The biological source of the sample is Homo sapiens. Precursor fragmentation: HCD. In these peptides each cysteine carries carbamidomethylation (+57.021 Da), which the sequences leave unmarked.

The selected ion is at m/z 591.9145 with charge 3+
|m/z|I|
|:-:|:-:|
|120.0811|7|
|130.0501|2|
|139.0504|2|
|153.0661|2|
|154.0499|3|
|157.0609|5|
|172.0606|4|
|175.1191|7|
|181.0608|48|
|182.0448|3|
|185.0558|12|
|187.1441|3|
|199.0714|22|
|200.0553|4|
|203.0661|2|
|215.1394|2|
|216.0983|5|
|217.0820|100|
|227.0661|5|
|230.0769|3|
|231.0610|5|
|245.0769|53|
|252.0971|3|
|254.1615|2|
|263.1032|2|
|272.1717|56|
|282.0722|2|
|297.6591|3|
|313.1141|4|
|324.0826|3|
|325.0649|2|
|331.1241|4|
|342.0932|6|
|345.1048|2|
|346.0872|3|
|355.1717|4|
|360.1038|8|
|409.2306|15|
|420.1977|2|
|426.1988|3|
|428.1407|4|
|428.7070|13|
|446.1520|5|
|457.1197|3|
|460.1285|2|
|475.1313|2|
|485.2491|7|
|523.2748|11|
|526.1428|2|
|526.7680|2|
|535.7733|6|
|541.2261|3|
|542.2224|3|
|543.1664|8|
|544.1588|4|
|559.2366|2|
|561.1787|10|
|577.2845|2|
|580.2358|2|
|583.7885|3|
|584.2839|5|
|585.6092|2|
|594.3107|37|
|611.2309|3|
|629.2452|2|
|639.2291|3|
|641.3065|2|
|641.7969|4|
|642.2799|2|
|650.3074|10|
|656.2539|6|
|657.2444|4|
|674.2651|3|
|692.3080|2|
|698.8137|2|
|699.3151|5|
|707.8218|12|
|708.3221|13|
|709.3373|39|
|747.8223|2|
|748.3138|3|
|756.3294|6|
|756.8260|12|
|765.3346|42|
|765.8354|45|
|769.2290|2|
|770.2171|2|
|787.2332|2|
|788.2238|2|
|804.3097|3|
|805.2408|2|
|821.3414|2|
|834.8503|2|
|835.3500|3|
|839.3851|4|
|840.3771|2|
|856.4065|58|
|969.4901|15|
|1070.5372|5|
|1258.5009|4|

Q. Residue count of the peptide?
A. Peptide length = 15 residues.

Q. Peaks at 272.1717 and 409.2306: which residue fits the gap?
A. A gap of 137.0589 fits histidine (H), residue mass 137.0589.

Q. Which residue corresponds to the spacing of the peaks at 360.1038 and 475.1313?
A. The gap comes to 115.0275. The residue that fits is aspartate (D), residue mass 115.0269.

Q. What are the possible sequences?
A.
- DEDDDNTLFDANHPR 0.99

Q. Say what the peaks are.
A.
- 175.1191: y1+ +R
- 272.1717: y2+ +P
- 409.2306: y3+ +H
- 523.2748: y4+ +N
- 594.3107: y5+ +A
- 297.6591: y5++
- 709.3373: y6+ +D
- 355.1717: y6++
- 856.4065: y7+ +F
- 428.7070: y7++
- 969.4901: y8+ +L
- 485.2491: y8++
- 1070.5372: y9+ +T
- 535.7733: y9++
- 650.3074: y11++ +DN
- 707.8218: y12++ +D
- 765.3346: y13++ +D
- 245.0769: b2+ +DE
- 360.1038: b3+ +D
- 475.1313: b4+ +D
- 805.2408: b7+ +DNT
- 254.1615: y2-H2O+
- 577.2845: y5-NH3+
- 692.3080: y6-NH3+
- 839.3851: y7-NH3+
- 420.1977: y7-NH3++
- 526.7680: y9-H2O++
- 583.7885: y10-H2O++
- 584.2839: y10-NH3++
- 641.3065: y11-H2O++
- 641.7969: y11-NH3++
- 698.8137: y12-H2O++
- 756.3294: y13-H2O++
- 756.8260: y13-NH3++
- 821.3414: y14-NH3++
- 227.0661: b2-H2O+
- 342.0932: b3-H2O+
- 457.1197: b4-H2O+
- 787.2332: b7-H2O+
- 788.2238: b7-NH3+
- 217.0820: a2+
- 187.1441: int. TL-CO
- 203.0661: int. DD-CO
- 215.1394: int. TL
- 216.0983: int. NT
- 230.0769: int. DN
- 231.0610: int. DD
- 263.1032: int. FD
- 313.1141: int. DNT-H2O
- 331.1241: int. DNT
- 345.1048: int. DDN
- 346.0872: int. DDD
- 446.1520: int. DDNT
- 460.1285: int. DDDN
- 120.0811: immonium F
- 708.3221: y12++ 13C
- 765.8354: y13++ 13C

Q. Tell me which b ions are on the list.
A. b2, b3, b4 and b7.